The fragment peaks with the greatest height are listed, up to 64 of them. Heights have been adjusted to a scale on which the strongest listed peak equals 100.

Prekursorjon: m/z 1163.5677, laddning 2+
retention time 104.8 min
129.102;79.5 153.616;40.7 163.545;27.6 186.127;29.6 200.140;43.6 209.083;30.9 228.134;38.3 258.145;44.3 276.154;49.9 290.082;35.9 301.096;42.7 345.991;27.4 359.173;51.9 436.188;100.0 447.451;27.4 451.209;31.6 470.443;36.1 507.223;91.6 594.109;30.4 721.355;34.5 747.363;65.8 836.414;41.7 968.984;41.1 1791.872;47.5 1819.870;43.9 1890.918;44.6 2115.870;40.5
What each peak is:
y2+	276.154
y3+	436.188
y4+	507.223
y6+	721.355
b2+	228.134
b3+	359.173
b6+	747.363
b17+	1819.870
b18+	1890.918
y1-H2O+	129.102
y2-H2O+	258.145
a2+	200.140
C(+57.02)E internal	290.082
Interpretation: NLMMTRPAFGGNLMATIAC(+57.02)EK (0.90)
Formula: C98H164N28O29S4
Bond coverage: 7 of 20
Precursor neutral mass: 2325.121 Da
Stretches of unproven order: N1-L2, M4-R6, P7-A15, T16-I17, E20-K21

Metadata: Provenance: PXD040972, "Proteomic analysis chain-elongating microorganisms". Sample details: organism: Clostridium kluyveri-dominated enrichment culture; material: cell pellet; medium: mineral medium. Proteolysis was carried out with trypsin. For these measurements the instrument was Q Exactive and fragmentation was done by HCD.